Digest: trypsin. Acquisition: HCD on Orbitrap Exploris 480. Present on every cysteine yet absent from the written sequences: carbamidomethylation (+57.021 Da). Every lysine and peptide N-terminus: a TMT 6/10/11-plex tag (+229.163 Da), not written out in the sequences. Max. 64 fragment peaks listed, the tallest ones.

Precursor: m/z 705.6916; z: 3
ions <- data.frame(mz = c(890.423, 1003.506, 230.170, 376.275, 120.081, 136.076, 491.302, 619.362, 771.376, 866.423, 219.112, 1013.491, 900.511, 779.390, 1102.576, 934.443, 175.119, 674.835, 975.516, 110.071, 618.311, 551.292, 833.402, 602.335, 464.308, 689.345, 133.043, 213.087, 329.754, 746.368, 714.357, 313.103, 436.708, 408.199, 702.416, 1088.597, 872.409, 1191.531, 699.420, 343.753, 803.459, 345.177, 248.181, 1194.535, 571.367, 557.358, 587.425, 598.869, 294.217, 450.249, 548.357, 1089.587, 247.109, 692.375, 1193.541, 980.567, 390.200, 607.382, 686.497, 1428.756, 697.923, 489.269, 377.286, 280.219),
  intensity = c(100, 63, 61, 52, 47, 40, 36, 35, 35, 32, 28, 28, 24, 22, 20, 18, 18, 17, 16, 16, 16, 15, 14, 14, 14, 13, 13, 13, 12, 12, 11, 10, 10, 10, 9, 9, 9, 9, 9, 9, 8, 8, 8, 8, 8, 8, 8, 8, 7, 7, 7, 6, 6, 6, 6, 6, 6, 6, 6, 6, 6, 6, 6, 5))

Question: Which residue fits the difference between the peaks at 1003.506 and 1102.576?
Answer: Observed difference: 99.070. Matching residue: valine (V). Residue mass: 99.068.

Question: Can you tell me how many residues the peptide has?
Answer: It has 15 residues.

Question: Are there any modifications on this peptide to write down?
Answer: No, nothing to report.

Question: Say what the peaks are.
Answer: {"890.423": "b_7", "1003.506": "b_8", "230.170": "tag ion", "376.275": "y_1", "120.081": "Imm-F", "491.302": "y_2", "619.362": "y_3", "866.423": "y_5", "1013.491": "y_6", "779.390": "y_4", "1102.576": "b_9", "975.516": "a_8", "618.311": "b_3", "833.402": "b_6", "602.335": "y_3-NH3", "689.345": "b_4", "133.043": "Imm-C(cam)", "746.368": "b_5", "872.409": "b_7-H2O", "390.200": "y_4++", "489.269": "b_2"}

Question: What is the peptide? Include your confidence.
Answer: {"VCEAGSGLVFSCQDK": 0.99}

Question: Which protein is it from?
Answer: Tumor necrosis factor receptor superfamily member 16 (NGFR, P08138), residues 127 to 141.